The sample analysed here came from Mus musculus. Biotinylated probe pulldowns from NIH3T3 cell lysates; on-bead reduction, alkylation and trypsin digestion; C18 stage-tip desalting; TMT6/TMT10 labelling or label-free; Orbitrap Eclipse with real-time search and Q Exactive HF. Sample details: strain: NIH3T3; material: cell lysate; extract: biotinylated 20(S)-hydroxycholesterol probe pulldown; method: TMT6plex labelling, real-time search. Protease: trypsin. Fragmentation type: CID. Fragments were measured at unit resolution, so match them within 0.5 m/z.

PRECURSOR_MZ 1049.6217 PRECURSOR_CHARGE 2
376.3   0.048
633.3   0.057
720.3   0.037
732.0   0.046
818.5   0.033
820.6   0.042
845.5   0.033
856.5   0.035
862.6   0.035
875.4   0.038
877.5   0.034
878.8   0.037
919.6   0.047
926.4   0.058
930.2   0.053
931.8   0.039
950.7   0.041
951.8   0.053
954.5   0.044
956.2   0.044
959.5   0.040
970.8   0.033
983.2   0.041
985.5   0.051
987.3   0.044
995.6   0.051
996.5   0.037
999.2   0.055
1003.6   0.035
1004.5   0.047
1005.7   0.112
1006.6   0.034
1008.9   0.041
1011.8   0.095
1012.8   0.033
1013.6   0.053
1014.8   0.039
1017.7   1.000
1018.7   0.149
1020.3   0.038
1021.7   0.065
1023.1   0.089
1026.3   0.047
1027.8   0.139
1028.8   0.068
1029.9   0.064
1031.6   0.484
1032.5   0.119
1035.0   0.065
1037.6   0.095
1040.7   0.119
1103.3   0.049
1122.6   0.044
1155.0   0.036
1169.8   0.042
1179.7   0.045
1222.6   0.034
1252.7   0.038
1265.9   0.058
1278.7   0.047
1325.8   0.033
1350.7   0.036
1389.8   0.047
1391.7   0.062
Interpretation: [TMT6plex]-ALTGHLEEVVLAM[Oxidation]LK[TMT6plex] (0.90)
Modified residues: a TMT 6/10/11-plex tag on the N-terminus, oxidation on M13 and a TMT 6/10/11-plex tag on K15; Molecular formula: C89[13C]8H166N20[15N]2O26S; Backbone bonds with an ion: 5 of 14; Order not shown by the fragments: A1-H5, L6-V9, A12-L14
Peak annotations:
1040.7	p-H2O^2+
1391.7	b11
376.3	y1
1389.8	y10
919.6	y6
1278.7	b10
1179.7	b9
820.6	y5